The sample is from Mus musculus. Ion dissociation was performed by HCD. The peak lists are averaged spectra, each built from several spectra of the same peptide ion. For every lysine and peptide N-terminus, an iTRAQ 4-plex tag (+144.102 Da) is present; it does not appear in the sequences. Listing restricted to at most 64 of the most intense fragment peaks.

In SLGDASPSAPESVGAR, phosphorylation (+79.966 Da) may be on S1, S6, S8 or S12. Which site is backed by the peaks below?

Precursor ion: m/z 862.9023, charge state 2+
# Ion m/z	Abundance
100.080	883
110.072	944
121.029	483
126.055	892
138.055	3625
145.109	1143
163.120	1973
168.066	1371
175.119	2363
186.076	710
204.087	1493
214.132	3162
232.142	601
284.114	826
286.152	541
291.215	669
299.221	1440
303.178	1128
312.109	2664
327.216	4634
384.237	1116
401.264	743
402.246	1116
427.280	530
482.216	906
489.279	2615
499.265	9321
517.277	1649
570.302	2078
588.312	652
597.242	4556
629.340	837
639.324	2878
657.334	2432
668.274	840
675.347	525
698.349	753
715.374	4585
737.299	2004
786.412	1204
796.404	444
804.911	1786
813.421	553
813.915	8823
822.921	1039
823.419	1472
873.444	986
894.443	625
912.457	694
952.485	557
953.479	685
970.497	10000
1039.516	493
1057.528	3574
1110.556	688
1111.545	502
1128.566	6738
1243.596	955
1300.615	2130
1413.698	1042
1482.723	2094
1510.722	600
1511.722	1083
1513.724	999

The peptide is S(ph)LGDASPSAPESVGAR; the site is S1. The ions b4 at 597.242, y11 at 1057.528 and y12 at 1128.566 fit S1 and not S6. Placement on S1 fits b4 at 597.242, y10 at 970.497 and y12 at 1128.566; placement on S8 does not. Localization to S1 is in line with y7 at 715.374, y10 at 970.497 and y12 at 1128.566; localization to S12 is not.

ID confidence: 0.99
Fragment matches:
ion	m/z
whole tag	145.109
y1	175.119
a1	284.114
y3-NH3	286.152
y3	303.178
b1	312.109
b2-H3PO4	327.216
b3-H3PO4	384.237
y4	402.246
b3	482.216
y5	489.279
b4-H3PO4	499.265
b5-H3PO4	570.302
b4	597.242
b6-H3PO4	657.334
b5	668.274
y7-NH3	698.349
y7	715.374
b6-H2O	737.299
y8	786.412
prec-H3PO4²⁺	813.915
y9	873.444
b9-H3PO4	912.457
y10-H2O	952.485
y10-NH3	953.479
y10	970.497
y11-H2O	1039.516
y11	1057.528
y12-H2O	1110.556
y12-NH3	1111.545
y12	1128.566
y13	1243.596
y14	1300.615
y15	1413.698